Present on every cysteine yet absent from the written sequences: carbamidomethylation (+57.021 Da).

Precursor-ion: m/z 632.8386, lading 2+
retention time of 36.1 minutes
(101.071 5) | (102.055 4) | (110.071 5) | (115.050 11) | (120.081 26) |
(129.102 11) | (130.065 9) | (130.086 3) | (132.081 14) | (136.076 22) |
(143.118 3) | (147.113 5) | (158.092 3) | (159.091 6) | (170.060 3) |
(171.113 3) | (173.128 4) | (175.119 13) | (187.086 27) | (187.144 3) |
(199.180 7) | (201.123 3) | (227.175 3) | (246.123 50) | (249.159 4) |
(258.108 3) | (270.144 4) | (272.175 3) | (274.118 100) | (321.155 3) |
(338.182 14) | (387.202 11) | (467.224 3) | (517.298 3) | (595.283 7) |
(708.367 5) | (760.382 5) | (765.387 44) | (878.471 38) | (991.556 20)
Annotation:
ion	m/z
y(1)	175.119
y(2)	338.182
y(3)	467.224
y(4)	595.283
y(5)	708.367
y(6)	765.387
y(7)	878.471
y(8)	991.556
b(2)	274.118
b(3)	387.202
y(1)-NH3	158.092
y(2)-NH3	321.155
a(2)	246.123
int(LG-CO)	143.118
int(LG)	171.113
int(IL-CO)	199.180
int(IL)	227.175
int(QE)	258.108
imm(Q)	101.071
imm(E)	102.055
imm(Y)	136.076
imm(W)	159.091
Ranking: {"SWILGLQEYR": 0.99}
Precursor mass error: +1.2 ppm | Order taken from the database: S1-W2

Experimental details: Proteolysis was carried out with trypsin. The instrument in this experiment was Q Exactive; ions were fragmented by HCD.